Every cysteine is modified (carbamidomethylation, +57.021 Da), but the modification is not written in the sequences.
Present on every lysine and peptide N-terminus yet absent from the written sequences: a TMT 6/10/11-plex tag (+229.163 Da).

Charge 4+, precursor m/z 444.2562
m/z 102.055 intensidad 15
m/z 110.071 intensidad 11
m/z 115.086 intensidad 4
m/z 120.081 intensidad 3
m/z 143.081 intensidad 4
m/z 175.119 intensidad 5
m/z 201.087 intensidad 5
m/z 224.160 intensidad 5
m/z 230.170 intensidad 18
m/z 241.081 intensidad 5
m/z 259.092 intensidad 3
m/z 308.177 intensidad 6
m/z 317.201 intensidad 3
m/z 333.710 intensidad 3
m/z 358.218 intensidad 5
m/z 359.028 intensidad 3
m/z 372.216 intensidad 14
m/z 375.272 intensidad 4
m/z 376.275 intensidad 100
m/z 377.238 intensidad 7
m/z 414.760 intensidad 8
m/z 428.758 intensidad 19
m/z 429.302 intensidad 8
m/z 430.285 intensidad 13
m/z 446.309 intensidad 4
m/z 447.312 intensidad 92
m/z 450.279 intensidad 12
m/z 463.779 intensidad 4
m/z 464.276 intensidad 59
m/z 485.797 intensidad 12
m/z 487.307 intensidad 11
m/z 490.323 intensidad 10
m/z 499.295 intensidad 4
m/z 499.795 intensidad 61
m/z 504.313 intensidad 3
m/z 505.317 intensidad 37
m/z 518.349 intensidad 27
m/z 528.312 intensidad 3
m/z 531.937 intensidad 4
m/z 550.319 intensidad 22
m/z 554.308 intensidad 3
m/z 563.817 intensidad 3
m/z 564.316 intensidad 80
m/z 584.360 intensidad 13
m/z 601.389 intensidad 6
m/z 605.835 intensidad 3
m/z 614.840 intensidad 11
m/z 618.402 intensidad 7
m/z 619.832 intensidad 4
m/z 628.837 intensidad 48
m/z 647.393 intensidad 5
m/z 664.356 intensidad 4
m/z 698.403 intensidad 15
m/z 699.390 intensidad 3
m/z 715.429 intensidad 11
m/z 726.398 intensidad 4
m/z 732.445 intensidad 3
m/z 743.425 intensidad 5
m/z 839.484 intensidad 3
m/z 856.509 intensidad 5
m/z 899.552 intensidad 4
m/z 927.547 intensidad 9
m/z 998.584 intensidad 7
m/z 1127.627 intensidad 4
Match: RVEELAAEEAAK
Chance of being right: 99%
Calculated mass: 1773.0038 Da
Precursor mass error: -4.6 ppm
Cleavages seen: 8 of 11
Protein: Small glutamine-rich tetratricopeptide repeat-containing protein 2-like protein (CTHT_0031300, G0S4K2)
Location: 227-238
Organism: Chaetomium thermophilum
Precursor neutral mass: 1772.996 Da
Marked peaks: 102.055 [imm(E)] | 115.086 [AA-28 internal] | 143.081 [AA internal] | 201.087 [AE internal] | 224.160 [y2^2+] | 230.170 [cleaved tag] | 241.081 [EE-18 internal] | 259.092 [EE internal] | 372.216 [b4^2+] | 376.275 [y1] | 428.758 [b5^2+] | 429.302 [y2-18] | 430.285 [y2-17] | 447.312 [y2] | 464.276 [b6^2+] | 499.795 [b7^2+] | 518.349 [y3] | 564.316 [b8^2+] | 619.832 [b9-18^2+] | 628.837 [b9^2+] | 647.393 [y4] | 664.356 [b10^2+] | 715.429 [a4] | 726.398 [b4-17] | 743.425 [b4] | 839.484 [b5-17] | 856.509 [b5] | 899.552 [a6] | 927.547 [b6] | 998.584 [b7] | 1127.627 [b8]

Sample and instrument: Organism: Thermochaetoides thermophila. Experimental condition: strain: CGMCC 3.17990; material: mycelium; medium: CCM medium; time: 3 days growth; temperature: 30, 50 and 55 °C mixed in one TMT set; fraction: 5. Protein cleavage by trypsin. Recorded with HCD fragmentation (instrument: Q Exactive Plus).